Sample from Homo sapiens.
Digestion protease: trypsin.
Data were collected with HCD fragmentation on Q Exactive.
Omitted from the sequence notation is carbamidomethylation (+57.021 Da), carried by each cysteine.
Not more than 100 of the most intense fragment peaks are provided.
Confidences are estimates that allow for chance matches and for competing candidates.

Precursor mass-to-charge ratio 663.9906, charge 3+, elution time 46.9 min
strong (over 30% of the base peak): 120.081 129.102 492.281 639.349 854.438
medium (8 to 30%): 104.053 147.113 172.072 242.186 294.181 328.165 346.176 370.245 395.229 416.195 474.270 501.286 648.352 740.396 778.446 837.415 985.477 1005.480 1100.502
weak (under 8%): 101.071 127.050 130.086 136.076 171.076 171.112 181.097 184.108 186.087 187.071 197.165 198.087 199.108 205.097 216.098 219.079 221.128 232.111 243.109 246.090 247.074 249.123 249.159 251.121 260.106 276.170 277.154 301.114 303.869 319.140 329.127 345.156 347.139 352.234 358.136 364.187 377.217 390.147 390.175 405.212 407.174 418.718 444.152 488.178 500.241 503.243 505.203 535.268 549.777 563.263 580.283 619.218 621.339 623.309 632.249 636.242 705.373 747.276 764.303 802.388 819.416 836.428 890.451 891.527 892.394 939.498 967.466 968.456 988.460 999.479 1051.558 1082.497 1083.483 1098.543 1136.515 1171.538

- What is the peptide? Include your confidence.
  LKQMFGNADMNTFPTFK [secure, 99%]

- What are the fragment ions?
  101.071: imm. Q
104.053: imm. M
120.081: imm. F
129.102: y1-H2O
130.086: y1-NH3
147.113: y1
171.112: internal-PT-CO
172.072: internal-GN
181.097: internal-PT-H2O
186.087: internal-NA
187.071: internal-AD
198.087: internal-NT-H2O
199.108: internal-PT
205.097: internal-FG
216.098: internal-NT
219.079: internal-DM-CO
221.128: internal-TF-CO
232.111: internal-QM-CO
242.186: b2
243.109: internal-GNA
246.090: internal-MN
247.074: internal-DM
249.123: internal-TF
260.106: internal-QM
276.170: y2-H2O
277.154: y2-NH3
294.181: y2
301.114: internal-NAD
319.140: internal-FGN
328.165: internal-TFP-H2O
329.127: internal-MNT-H2O
346.176: internal-TFP
347.139: internal-MNT
352.234: b3-H2O
358.136: internal-GNAD
370.245: b3
377.217: y3-H2O
390.175: internal-FGNA
395.229: y3
407.174: internal-QMF
418.718: y7-H2O(2+)
474.270: y4-H2O
492.281: y4
501.286: b4
503.243: b9(2+)
535.268: internal-KQMF
621.339: y5-H2O
639.349: y5
648.352: b5
705.373: b6
740.396: y6
802.388: b7-NH3
819.416: b7
836.428: y7-H2O
837.415: y7-NH3
854.438: y7
890.451: b8
967.466: y8-H2O
968.456: y8-NH3
985.477: y8
988.460: b9-NH3
1005.480: b9
1082.497: y9-H2O
1083.483: y9-NH3
1100.502: y9
1136.515: b10
1171.538: y10

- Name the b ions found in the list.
  b2, b3, b4, b5, b6, b7, b8, b9 and b10.

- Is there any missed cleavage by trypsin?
  Yes; the enzyme missed 1, after K2.

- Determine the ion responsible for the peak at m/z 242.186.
  The peak at m/z 242.186 is b2: the first 2 residues (LK), charge 1+.